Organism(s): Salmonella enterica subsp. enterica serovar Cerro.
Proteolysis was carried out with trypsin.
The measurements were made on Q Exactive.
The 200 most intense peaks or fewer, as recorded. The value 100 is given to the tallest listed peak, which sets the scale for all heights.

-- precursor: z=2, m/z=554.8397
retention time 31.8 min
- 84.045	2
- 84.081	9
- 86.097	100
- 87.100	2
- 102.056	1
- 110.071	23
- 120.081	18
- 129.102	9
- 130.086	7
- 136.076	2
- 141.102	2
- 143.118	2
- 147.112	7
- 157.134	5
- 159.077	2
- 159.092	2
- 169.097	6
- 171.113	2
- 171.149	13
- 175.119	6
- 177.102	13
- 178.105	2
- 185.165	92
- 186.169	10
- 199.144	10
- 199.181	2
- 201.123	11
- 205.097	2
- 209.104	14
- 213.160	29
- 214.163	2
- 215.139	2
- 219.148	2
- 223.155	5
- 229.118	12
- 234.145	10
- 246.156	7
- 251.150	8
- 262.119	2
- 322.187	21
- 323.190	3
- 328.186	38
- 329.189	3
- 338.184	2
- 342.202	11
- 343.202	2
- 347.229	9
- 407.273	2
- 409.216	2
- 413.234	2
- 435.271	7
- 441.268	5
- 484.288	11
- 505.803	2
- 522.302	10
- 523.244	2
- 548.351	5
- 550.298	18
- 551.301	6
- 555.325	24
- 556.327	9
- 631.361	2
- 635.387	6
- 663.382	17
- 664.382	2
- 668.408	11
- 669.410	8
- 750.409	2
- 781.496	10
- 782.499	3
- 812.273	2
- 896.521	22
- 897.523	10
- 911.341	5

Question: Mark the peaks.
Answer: y1 = 147.112, y2 = 234.145, y3 = 347.229, y4 = 484.288, y6 = 668.408, y7 = 781.496, y8 = 896.521, b2 = 213.160, b3 = 328.186, b4 = 441.268, y1-H2O = 129.102, y1-NH3 = 130.086, a2 = 185.165, internal-IS = 201.123, internal-AH = 209.104, internal-HI-CO = 223.155, internal-LD = 229.118, internal-HI = 251.150, internal-IAH = 322.187, internal-HIS = 338.184, internal-LDL = 342.202, internal-AHIS = 409.216, internal-LIAH = 435.271, immonium K-NH3 = 84.081, immonium L/I = 86.097, immonium H = 110.071, immonium L/I iso1 = 87.100, a2 iso1 = 186.169, b2 iso1 = 214.163, internal-IAH iso1 = 323.190, b3 iso1 = 329.189, internal-LDL iso1 = 343.202, y6 iso1 = 669.410, y7 iso1 = 782.499, y8 iso1 = 897.523

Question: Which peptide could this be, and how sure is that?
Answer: VLDLIAHISK (prob. 99%)

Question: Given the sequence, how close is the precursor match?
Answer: That is an error of -0.3 ppm, since the calculated m/z is 554.8399.

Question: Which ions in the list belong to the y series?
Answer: y1, y2, y3, y4, y6, y7 and y8.

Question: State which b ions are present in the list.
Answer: b2, b3 and b4.